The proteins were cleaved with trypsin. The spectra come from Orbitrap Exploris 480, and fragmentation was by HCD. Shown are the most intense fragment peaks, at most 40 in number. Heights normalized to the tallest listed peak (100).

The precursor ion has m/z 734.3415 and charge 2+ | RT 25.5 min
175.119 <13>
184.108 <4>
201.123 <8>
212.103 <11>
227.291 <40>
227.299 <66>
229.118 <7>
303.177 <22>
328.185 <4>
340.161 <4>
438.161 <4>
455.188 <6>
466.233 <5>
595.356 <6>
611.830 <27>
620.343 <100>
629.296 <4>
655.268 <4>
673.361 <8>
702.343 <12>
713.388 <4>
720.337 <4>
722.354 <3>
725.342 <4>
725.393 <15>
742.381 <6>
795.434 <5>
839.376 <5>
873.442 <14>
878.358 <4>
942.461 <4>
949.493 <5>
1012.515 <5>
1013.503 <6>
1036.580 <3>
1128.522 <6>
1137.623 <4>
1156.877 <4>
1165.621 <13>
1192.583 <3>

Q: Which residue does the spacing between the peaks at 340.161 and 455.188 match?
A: Gap 115.027: aspartate (D), residue mass 115.027.

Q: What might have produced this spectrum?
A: {"PNQDAEALYTAM[Oxidation]K": "very high"}

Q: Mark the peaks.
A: a2 (184.108) | b2 (212.103) | b3 (340.161) | b4-NH3 (438.161) | b4 (455.188) | y4 (466.233) | y5 (629.296) | b6 (655.268) | p-CH4SO(2+) (702.343) | p-H2O(2+) (725.342) | y6 (742.381) | y8 (942.461) | y9-CH4SO (949.493) | y9 (1013.503) | y10 (1128.522) | y11-CH4SO (1192.583)